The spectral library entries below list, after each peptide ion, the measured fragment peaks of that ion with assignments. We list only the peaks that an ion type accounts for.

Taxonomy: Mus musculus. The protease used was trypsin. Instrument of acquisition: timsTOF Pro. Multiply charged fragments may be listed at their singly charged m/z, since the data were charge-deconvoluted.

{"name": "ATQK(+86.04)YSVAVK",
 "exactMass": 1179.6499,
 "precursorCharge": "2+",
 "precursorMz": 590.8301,
 "mz": [1180.652, 1008.571, 880.513, 666.380, 990.558, 515.283, 503.316, 1034.550, 864.456, 246.183, 678.345, 1091.612, 1016.540, 1092.584, 416.286, 343.198, 747.373, 317.219],
 "I": [999, 456, 361, 311, 107, 85, 78, 40, 39, 31, 29, 28, 27, 18, 18, 15, 14, 14],
 "assignment": ["precursor", "y8", "y7", "y6", "y8-H2O", "b4", "y5", "b9", "b7", "y2", "b5", "y9-H2O", "b9-H2O", "y9-NH3", "y4", "QK(+86.04) internal", "b6-H2O", "y3"]}
Est. probability: 90%